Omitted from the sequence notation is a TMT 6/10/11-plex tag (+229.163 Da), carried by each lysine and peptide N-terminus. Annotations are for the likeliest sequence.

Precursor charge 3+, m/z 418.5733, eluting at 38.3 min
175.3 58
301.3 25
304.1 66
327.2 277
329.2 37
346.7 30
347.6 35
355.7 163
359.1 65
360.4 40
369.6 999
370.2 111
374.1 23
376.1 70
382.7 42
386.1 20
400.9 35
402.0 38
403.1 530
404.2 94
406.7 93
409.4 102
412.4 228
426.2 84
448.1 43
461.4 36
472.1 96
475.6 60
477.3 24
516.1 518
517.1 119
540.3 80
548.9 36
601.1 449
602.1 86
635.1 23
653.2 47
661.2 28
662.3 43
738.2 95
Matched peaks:
  304.1 y2
  403.1 y3
  516.1 y4
  653.2 y5
  327.2 y5²⁺
  448.1 y7²⁺
  359.1 b1
  472.1 b2
  601.1 b3
  738.2 b4
  369.6 b4²⁺
  426.2 b5²⁺
  475.6 b6²⁺
  540.3 b7²⁺
  386.1 y3-NH3
  412.4 precursor-H2O³⁺
  404.2 y3 M+1
  517.1 y4 M+1
  602.1 b3 M+1
Candidates, best first:
* EIEHLVER, 0.99
Modifications: only the fixed ones | Precursor error: +0.2 ppm | Matched intensity: 78% | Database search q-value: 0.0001

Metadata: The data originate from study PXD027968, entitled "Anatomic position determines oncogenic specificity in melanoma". The sample was sourced from Homo sapiens. Sample details: strain: WM3918; material: melanoma cells; genotype: CRKL overexpression; extract: anti-V5 immunoprecipitation; multiplexed groups: V5-tagged CRKL bait (6 replicates) and untagged CRKL control (5 replicates). Enzymatic digestion was performed using trypsin. MS/MS on Orbitrap Fusion Lumos, fragmentation by CID. Fragment tolerance: 0.5 m/z.